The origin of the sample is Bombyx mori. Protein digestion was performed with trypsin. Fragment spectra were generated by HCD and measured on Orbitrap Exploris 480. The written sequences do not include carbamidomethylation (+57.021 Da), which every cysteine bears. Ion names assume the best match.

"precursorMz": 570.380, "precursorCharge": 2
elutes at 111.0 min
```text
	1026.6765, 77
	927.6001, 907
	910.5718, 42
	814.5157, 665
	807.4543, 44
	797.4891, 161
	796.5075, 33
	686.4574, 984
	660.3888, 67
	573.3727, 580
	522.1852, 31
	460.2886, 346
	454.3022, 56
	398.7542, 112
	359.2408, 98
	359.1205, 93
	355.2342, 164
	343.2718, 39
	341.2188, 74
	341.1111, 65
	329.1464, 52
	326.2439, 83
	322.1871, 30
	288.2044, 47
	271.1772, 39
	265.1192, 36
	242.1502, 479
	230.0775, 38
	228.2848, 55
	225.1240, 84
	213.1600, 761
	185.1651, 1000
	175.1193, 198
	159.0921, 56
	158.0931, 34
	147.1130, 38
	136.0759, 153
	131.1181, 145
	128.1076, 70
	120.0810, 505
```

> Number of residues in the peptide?
It has 10 residues.

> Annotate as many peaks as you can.
185.1651 is a2, 686.4574 is y6, 927.6001 is y8, 213.1600 is b2, 814.5157 is y7, 573.3727 is y5, 242.1502 is LQ internal, 460.2886 is y4, 175.1193 is y1, 355.2342 is LQL internal, 797.4891 is y7-NH3, 398.7542 is y7-H2O^2+, 359.2408 is y3, 326.2439 is b3, 1026.6765 is y9, 341.2188 is VLQ internal, 454.3022 is b4, 288.2044 is y2, 910.5718 is y8-NH3, 271.1772 is y2-NH3, 158.0931 is y1-NH3, 796.5075 is y7-H2O

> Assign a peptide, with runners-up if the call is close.
LVLQLITALR, 99%

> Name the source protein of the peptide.
Angiotensin-converting enzyme (A0A8R2LUS0), residues 428 to 437.

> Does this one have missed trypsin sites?
None were missed.

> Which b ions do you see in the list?
b2, b3 and b4.

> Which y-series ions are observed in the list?
y1, y2, y3, y4, y5, y6, y7, y8 and y9.